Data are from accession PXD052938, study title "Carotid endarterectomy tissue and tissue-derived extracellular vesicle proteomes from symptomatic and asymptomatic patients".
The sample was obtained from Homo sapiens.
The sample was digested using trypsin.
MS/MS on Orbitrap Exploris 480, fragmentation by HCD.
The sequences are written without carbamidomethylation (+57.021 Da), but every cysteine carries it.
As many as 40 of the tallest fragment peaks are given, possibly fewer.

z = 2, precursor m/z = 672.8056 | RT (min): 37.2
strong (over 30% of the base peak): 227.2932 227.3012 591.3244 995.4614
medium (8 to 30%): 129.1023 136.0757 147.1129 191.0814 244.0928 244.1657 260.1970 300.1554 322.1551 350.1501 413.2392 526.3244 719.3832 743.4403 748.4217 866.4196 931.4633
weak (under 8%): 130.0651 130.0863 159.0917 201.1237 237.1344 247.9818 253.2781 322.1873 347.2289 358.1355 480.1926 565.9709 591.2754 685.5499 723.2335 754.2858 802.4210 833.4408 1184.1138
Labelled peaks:
* 322.1873 = y2
* 591.3244 = y5
* 719.3832 = y6
* 866.4196 = y7
* 995.4614 = y8
* 591.2754 = y9(2+)
* 350.1501 = b2
* 754.2858 = b5
* 802.4210 = y7-CH4SO
* 931.4633 = y8-CH4SO
* 322.1551 = a2
* 136.0757 = immonium Y
* 159.0917 = immonium W
Peptide candidates: {"YWEM(ox)QPATFR": "99%"}
Chemical formula: C62H85N15O17S
Theoretical neutral mass: 1343.5969 Da
Mass error: -0.2 ppm
Intensity explained: 35%
Backbone bonds with an ion: 6 of 9
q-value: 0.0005
Protein's organism: Homo sapiens
Precursor neutral mass: 1343.597 Da
Residues whose order the peaks leave open: P6-T8, F9-R10